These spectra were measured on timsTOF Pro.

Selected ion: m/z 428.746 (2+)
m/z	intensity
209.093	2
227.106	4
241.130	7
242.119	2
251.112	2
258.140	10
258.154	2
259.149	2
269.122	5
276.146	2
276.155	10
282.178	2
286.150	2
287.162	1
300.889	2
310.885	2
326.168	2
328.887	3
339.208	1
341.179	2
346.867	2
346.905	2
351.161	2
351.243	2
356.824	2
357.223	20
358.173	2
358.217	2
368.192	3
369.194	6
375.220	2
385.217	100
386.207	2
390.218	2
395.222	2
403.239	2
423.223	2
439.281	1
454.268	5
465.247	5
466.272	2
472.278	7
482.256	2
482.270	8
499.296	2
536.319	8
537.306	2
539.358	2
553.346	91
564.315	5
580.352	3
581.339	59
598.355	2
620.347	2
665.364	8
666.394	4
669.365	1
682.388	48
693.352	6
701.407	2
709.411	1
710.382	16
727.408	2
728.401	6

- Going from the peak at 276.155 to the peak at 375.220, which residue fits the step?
  The two peaks differ by 99.065; this matches valine (V), residue mass 99.068.

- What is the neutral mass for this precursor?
  Taking the proton mass 1.00728 off the m/z and then multiplying by 2 gives 855.477 Da.

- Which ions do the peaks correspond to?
  276.16 [y2]; 375.22 [y3]; 472.28 [y4]; 286.15 [b2]; 385.22 [b3]; 482.27 [b4]; 581.34 [b5]; 710.38 [b6]; 454.27 [y4-H2O]; 269.12 [b2-NH3]; 368.19 [b3-NH3]; 465.25 [b4-NH3]; 564.32 [b5-NH3]; 693.35 [b6-NH3]; 258.15 [a2]; 357.22 [a3]; 553.35 [a5]; 682.39 [a6]; 326.17 [internal EVP]

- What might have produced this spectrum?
  1. REVPVEK	99%